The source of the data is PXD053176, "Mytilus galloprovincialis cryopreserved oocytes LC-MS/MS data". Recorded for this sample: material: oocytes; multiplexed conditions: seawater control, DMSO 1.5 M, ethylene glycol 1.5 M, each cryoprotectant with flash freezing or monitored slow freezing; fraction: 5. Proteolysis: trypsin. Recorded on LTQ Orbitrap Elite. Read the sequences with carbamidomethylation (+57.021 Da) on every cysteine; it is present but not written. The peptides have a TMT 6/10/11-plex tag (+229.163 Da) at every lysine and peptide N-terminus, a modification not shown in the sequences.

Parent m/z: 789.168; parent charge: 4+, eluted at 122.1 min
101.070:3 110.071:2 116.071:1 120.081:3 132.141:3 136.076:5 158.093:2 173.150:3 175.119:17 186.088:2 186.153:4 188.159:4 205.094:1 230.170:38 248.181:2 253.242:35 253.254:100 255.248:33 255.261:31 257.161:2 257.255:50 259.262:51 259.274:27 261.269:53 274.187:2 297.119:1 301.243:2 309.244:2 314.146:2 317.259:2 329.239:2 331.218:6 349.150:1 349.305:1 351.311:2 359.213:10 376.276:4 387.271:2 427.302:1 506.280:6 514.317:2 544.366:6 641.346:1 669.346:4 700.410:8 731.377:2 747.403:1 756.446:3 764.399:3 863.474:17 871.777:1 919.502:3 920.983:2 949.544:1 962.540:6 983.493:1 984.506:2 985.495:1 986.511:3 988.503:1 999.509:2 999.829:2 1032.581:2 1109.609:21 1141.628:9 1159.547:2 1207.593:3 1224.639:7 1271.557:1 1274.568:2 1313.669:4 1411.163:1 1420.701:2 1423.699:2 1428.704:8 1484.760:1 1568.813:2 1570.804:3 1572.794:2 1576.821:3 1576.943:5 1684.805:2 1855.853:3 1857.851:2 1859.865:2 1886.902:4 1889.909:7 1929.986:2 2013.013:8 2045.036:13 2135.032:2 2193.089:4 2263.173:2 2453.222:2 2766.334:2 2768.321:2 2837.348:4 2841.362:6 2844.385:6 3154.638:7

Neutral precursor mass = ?
3152.643 Da; that is (m/z − 1.00728) times 4.

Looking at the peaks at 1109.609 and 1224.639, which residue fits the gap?
Difference 115.030, in line with aspartate (D) (residue mass 115.027).

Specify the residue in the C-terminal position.
That is arginine (R).

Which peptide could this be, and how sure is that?
EFYKDGDDSGKDFVYGQQLVR
Assignment confidence: 99%

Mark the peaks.
175.119 y1 +R
274.187 y2 +V
387.271 y3 +L
700.410 y6 +GQQ
863.474 y7 +Y
962.540 y8 +V
1109.609 y9 +F
1224.639 y10 +D
920.983 y14²⁺
2013.013 y16 +GD
359.213 b1 +E
506.280 b2 +F
669.346 b3 +Y
1141.628 b5 +KD
1313.669 b7 +GD
1428.704 b8 +D
2045.036 b12
731.377 b13³⁺ +F
764.399 b14³⁺ +V
158.093 y1-NH3
257.161 y2-NH3
331.218 a1
641.346 a3
314.146 internal GQQ
349.150 internal YGQ
101.070 immonium Q
120.081 immonium F
136.076 immonium Y
230.170 tag ion

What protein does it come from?
DNA replication licensing factor MCM7 (MCM7, A0A8B6GN57), residues 19 to 39.

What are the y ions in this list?
y1, y2, y3, y6, y7, y8, y9, y10, y14 and y16.